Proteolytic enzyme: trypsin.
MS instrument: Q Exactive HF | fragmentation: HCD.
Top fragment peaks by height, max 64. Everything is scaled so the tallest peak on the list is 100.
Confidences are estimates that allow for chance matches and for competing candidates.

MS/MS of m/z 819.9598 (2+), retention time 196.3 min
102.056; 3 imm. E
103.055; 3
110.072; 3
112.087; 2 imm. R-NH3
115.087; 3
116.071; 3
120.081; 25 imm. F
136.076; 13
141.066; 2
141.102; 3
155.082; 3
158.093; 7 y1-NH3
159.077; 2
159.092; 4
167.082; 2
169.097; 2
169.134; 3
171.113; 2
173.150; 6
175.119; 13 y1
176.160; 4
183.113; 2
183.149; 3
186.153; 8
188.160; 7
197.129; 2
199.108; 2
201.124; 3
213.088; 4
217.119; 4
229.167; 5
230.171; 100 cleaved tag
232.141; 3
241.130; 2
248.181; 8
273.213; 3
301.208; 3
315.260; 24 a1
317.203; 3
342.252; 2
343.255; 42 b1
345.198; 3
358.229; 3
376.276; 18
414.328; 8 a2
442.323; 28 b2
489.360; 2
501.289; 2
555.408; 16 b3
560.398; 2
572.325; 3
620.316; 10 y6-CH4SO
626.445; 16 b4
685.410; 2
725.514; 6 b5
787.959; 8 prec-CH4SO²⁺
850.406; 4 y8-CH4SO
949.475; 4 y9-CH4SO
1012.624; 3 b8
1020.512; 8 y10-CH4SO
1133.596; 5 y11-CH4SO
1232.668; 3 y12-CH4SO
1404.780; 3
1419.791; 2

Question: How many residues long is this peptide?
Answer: Residues: 13.

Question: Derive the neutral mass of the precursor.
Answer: 1637.905 Da [(m/z − 1.00728) × 2].

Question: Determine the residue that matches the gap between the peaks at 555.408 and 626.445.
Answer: The observed gap, 71.037, agrees with the residue mass of alanine (A), 71.037.

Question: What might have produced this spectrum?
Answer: [+229.1629]-LVLAVTEGFASM[+15.9949]R
Confidence: very strong, 99%
Alternatives: none in contention